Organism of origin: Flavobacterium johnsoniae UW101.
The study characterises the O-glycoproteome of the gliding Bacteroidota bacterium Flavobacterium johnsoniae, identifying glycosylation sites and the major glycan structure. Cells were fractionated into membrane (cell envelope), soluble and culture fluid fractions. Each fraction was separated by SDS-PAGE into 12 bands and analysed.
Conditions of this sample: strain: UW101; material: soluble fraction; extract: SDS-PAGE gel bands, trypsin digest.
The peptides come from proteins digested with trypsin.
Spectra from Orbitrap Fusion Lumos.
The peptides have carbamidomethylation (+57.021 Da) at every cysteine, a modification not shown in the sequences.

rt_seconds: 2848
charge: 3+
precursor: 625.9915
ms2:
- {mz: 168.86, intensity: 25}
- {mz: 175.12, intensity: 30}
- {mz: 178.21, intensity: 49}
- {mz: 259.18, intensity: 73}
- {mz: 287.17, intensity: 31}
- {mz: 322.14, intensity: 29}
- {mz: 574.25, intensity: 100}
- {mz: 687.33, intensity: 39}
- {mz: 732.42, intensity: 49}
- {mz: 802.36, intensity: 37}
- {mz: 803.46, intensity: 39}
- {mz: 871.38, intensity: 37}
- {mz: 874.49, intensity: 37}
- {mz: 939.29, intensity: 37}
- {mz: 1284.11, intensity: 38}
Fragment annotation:
b5 574.25
a2 259.18
y7 732.42
b6 687.33
y8 803.46
b7 802.36
y9 874.49
b8-H2O 871.38
b2 287.17
ID: [Delta:H(2)C(2)]-IFGDDLDSLAATADKLGK
Match confidence: possible